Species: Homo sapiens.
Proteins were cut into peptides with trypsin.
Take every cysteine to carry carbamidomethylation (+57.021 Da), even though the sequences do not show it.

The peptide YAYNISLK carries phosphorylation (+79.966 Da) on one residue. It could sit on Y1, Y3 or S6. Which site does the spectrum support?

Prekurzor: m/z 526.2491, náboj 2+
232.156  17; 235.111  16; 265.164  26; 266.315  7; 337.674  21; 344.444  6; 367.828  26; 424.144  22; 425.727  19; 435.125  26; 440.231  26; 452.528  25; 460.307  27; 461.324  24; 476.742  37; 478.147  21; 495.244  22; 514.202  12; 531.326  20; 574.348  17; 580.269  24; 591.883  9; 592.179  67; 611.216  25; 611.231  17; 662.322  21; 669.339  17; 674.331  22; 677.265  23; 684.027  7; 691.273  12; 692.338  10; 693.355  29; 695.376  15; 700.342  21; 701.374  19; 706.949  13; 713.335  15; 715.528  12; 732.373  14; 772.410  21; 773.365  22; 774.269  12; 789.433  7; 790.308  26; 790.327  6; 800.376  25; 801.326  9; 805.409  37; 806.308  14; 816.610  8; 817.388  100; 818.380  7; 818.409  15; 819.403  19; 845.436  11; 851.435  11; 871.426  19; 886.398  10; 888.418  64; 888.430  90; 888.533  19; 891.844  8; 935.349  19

The assignment to Y3 agrees with b2 at 235.111, y6 at 817.388 and y7 at 888.418, while the assignment to Y1 does not. Supporting ion data: y4 at 460.307, b3 at 478.147 and b4 at 592.179. Fit: Y3, not S6. The site turns out to be Y3: YAY[Phospho]NISLK.

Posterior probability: 99%
Labelled peaks: 235.111 b2, 460.307 y4, 478.147 b3, 574.348 y5, 592.179 b4, 817.388 y6, 888.418 y7